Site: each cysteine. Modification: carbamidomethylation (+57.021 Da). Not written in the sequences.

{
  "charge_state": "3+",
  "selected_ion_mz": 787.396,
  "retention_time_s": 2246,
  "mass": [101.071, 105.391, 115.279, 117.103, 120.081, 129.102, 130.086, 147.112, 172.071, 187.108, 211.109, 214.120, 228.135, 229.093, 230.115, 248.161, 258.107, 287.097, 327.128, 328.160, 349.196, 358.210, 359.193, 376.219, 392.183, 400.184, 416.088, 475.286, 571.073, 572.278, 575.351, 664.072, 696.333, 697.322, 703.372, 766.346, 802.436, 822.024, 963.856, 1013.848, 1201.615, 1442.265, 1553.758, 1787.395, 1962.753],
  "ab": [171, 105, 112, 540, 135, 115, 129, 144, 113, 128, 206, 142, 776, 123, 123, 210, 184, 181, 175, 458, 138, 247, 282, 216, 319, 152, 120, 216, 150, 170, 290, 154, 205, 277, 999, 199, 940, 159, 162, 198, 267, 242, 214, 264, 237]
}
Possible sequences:
1) VQENTAASATSVNGDIVNNVQTK - 90%
Mods: none
Formula: C96H162N30O39
Bonds covered: 8 of 22
Source protein: TldD/PmbA (TPE_2187, S6A4Q5)
Protein positions: 21-43
Observed mass: 2359.166 Da
Stretches of unproven order: V1-Q2, E3-V12, N13-I16
Interpreted peaks:
- y6, 703.372
- y7, 802.436
- b2, 228.135
- VNN internal, 328.160
- y3-NH3, 359.193
- y11, 1201.615
- y3-H2O, 358.210
- y4, 475.286
- y3, 376.219
- y2, 248.161
- b2-NH3, 211.109
- b7-H2O, 696.333
- QE internal, 258.107
- NGD internal, 287.097
- Q immonium, 101.071
- NGDI internal, 400.184
- y1, 147.112
- VN internal, 214.120
- y1-NH3, 130.086
- SV internal, 187.108
- NN internal, 229.093
- QT internal, 230.115
- y1-H2O, 129.102
- NG internal, 172.071

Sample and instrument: Digest: trypsin. These spectra were measured on Q Exactive.